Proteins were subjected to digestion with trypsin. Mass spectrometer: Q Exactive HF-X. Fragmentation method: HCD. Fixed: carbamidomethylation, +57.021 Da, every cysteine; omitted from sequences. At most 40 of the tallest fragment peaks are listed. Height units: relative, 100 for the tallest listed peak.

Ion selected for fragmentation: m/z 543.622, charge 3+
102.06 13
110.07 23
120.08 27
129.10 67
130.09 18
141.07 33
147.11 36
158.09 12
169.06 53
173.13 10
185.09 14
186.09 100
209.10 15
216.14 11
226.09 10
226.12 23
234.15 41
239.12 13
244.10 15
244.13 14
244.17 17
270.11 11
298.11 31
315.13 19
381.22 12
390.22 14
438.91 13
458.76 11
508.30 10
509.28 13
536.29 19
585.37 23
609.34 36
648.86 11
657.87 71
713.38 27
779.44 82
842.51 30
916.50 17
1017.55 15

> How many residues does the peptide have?
Residue count: 15.

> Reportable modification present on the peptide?
The answer is no.

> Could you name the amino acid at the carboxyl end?
Lysine, i.e. K.

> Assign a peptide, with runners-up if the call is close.
ANEPSLTHPTFSISK
Est. probability: 99%
Not ruled out: n/a

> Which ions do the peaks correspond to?
186.09 → b(2)
779.44 → y(7)
657.87 → y(12)(2+)
129.10 → y(1)-18
169.06 → b(2)-17
234.15 → y(2)
147.11 → y(1)
609.34 → y(11)(2+)
298.11 → b(3)-17
120.08 → immonium F
713.38 → y(13)-18(2+)
110.07 → immonium H
536.29 → int PSLTH
315.13 → b(3)
130.09 → y(1)-17
916.50 → y(8)
1017.55 → y(9)
244.10 → int NE
390.22 → y(7)(2+)
185.09 → int PS
509.28 → y(9)(2+)
102.06 → immonium E
438.91 → y(12)(3+)
239.12 → int TH
381.22 → y(7)-18(2+)
158.09 → a(2)
216.14 → y(2)-18
648.86 → y(12)-18(2+)
458.76 → y(8)(2+)
226.09 → int NE-18